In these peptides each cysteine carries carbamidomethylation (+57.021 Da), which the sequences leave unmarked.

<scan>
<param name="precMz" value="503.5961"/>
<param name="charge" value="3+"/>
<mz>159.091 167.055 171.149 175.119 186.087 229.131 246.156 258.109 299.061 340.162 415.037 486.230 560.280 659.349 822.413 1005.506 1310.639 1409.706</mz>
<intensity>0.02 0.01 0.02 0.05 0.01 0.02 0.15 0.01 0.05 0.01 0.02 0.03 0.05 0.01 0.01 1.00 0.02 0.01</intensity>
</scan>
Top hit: VVDYNERIPFEK [60%]; or other [40%]
Precursor neutral mass: 1507.766 Da
Peak labels:
mz,ion
171.149,a_2
1310.639,y_10
1409.706,y_11

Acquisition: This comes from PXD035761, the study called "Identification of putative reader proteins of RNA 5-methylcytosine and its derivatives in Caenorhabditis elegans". Organism of origin: Caenorhabditis elegans. Sample details: material: whole worm lysate, RNA bait pulldown; time: gravid adult; medium: NGM plates with E. coli HB101. Protein cleavage by trypsin. Acquisition instrument: Q Exactive. Multiply charged fragments may be listed at their singly charged m/z, since the data were charge-deconvoluted.